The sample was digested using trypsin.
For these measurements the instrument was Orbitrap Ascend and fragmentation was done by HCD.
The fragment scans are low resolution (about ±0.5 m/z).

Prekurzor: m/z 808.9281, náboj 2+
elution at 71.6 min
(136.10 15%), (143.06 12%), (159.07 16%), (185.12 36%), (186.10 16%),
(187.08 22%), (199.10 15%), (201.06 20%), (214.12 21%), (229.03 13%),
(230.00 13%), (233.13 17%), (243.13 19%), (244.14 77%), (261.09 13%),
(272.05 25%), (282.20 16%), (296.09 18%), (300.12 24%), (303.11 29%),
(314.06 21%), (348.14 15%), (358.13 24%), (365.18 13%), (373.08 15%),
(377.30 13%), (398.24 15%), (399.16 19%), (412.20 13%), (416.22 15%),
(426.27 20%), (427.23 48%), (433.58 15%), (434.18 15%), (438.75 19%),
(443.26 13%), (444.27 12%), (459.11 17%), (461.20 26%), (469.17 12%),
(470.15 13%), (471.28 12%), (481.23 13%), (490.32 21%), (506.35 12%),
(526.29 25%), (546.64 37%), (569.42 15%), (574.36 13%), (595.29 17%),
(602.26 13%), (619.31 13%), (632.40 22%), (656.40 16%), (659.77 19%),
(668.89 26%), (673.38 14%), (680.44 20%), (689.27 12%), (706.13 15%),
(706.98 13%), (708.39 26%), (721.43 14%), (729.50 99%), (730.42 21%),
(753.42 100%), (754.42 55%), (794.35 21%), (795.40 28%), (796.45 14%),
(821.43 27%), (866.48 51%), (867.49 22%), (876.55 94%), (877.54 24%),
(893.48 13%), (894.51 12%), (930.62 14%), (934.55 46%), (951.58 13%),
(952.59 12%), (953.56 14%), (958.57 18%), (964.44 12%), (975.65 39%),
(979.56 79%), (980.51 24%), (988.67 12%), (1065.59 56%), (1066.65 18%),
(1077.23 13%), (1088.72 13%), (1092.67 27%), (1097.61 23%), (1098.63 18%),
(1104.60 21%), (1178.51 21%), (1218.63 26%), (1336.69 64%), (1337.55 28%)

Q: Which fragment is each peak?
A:
y1 +R(+10.01) 185.12
y2 +Y 348.14
y4 +SA 506.35
y5 +L 619.31
y7 +DS 821.43
y8 +I 934.55
y10 +AV 1104.60
y11 +N 1218.63
b2 +DA 187.08
b3 +L 300.12
b4 +V 399.16
b3-H2O 282.20
b9-H2O 893.48
a2 159.07
a3 272.05
immonium Y 136.10

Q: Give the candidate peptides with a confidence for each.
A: {"DALVNAVIDSLSAYR(+10.01)": "firm"}

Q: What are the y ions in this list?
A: y1, y2, y4, y5, y7, y8, y10 and y11.

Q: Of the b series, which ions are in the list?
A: b2, b3 and b4.